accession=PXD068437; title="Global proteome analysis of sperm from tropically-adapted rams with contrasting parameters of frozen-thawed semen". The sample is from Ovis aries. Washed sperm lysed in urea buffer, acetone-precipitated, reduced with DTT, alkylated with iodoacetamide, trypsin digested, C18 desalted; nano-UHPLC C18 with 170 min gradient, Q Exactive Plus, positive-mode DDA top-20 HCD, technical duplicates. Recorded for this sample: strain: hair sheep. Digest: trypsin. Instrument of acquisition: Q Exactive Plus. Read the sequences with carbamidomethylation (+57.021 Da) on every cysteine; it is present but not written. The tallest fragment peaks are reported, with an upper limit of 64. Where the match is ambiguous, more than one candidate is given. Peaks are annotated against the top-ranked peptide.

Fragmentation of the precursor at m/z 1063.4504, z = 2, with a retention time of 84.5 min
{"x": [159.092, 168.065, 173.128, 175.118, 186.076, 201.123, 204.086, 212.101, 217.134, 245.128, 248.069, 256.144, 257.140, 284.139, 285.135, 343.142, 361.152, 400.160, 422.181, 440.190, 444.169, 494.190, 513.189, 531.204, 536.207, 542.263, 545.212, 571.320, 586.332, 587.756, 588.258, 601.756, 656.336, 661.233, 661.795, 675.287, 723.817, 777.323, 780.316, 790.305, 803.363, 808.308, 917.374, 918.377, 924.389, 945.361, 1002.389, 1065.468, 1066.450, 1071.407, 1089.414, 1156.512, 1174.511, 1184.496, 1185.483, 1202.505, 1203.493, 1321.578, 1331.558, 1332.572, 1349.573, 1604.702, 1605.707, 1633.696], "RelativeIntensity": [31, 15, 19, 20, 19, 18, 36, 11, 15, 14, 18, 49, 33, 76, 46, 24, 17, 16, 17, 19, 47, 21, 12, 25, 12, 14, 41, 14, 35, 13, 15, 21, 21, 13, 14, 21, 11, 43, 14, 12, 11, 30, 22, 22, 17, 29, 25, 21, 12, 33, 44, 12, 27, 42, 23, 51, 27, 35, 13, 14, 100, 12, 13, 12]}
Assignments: y4 at 494.190, y6 +PW at 777.323, y7 +F at 924.389, b2 +HF at 285.135, b3 +D at 400.160, b5 +CT at 661.233, b6 +F at 808.308, b7 +H at 945.361, b8 +G at 1002.389, b9 +S at 1089.414, b9++ at 545.212, b10 +I at 1202.505, b10++ at 601.756, b11 +F at 1349.573, b11++ at 675.287, b12++ +P at 723.817, b6-H2O at 790.305, b9-H2O at 1071.407, b9-H2O++ at 536.207, b10-H2O at 1184.496, b11-H2O at 1331.558, a2 at 257.140, a6 at 780.316, a7 at 917.374, a10 at 1174.511, a11 at 1321.578, SI-CO internal at 173.128, SI internal at 201.123, FP-CO internal at 217.134, FP internal at 245.128, CS internal at 248.069, PW-CO internal at 256.144, PW internal at 284.139, CSL-H2O internal at 343.142, CSL internal at 361.152, PWC internal at 444.169, PWCS internal at 531.204, immonium W at 159.092, a7 M+1 at 918.377, b11-H2O M+1 at 1332.572
What it could be:
1. HFDCTFHGSIFPWCSLD, probability 99%
Modified residues: only the fixed ones
Chemical formula: C97H128N24O27S2
Monoisotopic mass: 2124.8822 Da
Precursor mass error: +1.9 ppm
Bond coverage: 11 of 16
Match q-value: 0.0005
Specificity: one end was not made by the enzyme
Order not shown by the fragments: H1-F2, C4-T5, C14-D17